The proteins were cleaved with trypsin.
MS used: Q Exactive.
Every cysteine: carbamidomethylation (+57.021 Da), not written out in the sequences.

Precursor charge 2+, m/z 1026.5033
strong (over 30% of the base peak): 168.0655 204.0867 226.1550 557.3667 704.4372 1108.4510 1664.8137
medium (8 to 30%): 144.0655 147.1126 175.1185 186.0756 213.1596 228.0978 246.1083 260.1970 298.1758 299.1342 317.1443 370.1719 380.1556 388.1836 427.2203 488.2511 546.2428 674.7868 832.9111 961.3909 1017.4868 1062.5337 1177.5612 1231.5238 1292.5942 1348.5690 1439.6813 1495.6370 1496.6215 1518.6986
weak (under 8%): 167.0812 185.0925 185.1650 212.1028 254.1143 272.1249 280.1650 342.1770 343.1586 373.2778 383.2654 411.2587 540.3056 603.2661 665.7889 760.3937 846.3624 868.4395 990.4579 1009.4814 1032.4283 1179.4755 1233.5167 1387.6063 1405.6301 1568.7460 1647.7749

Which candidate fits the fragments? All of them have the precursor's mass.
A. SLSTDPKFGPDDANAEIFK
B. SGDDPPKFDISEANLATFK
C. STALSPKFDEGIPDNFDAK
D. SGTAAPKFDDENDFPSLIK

Option D, SGTAAPKFDDENDFPSLIK.

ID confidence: 0.99
Explained peaks: 1664.8137 [y14], 557.3667 [y5], 704.4372 [y6], 226.1550 [internal PK], 299.1342 [b4-H2O], 832.9111 [y14²⁺], 1439.6813 [y12], 370.1719 [b5-H2O], 1348.5690 [b13], 228.0978 [b3-H2O], 388.1836 [b5], 1495.6370 [b14], 246.1083 [b3], 260.1970 [y2], 317.1443 [b4], 1292.5942 [y11], 1062.5337 [y9], 147.1126 [y1], 298.1758 [internal PSL], 1177.5612 [y10], 674.7868 [b13²⁺], 1017.4868 [p-H2O²⁺], 488.2511 [internal PKFD], 185.0925 [internal PS], 167.0812 [internal PS-H2O], 280.1650 [internal PSL-H2O], 1233.5167 [b12], 665.7889 [b13-H2O²⁺], 373.2778 [y3], 411.2587 [internal PSLI], 760.3937 [b8], 1647.7749 [y14-NH3], 990.4579 [b10], 868.4395 [y15²⁺]